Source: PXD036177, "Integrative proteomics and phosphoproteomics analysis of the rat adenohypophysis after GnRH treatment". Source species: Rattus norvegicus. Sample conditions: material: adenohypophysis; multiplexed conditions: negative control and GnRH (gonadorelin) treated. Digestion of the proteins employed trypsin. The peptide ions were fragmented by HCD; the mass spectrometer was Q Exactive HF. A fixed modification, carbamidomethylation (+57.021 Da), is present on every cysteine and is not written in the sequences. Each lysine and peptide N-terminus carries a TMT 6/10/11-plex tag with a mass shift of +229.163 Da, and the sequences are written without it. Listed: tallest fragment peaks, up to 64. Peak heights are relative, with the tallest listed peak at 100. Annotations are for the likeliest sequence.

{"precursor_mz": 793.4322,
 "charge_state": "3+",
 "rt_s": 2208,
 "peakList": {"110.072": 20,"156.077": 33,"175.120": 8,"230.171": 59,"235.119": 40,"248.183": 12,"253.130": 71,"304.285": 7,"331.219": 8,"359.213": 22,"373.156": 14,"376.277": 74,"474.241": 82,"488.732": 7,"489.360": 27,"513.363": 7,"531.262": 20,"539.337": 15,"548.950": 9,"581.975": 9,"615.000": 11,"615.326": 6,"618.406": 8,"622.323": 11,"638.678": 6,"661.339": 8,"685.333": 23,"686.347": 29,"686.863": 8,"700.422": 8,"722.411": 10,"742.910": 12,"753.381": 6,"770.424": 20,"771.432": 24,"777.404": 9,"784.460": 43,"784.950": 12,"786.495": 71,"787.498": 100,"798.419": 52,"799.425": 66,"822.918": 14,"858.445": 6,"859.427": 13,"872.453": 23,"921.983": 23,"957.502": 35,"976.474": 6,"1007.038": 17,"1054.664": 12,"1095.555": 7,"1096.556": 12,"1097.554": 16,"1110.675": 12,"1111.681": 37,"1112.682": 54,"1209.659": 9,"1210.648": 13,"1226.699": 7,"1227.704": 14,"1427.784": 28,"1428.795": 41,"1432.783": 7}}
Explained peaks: {"y1": 156.077, "y2": 253.130, "b6^2+": 622.323, "b8^2+": 742.910, "b9^2+": 822.918, "b10^2+": 872.453, "b11^2+": 921.983, "b12^2+": 957.502, "b13^2+": 1007.038, "y2-H2O": 235.119, "imm. H": 110.072, "whole tag": 230.171}
Proposed sequence: KTCEEHQLCVVAVLPH 99%
Modifications: only the fixed ones
Precursor mass error: +4.0 ppm
Bonds covered: 9 of 15
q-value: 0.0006
Source protein: Protein disulfide-isomerase A6 (Pdia6, Q63081)
Location: 289-304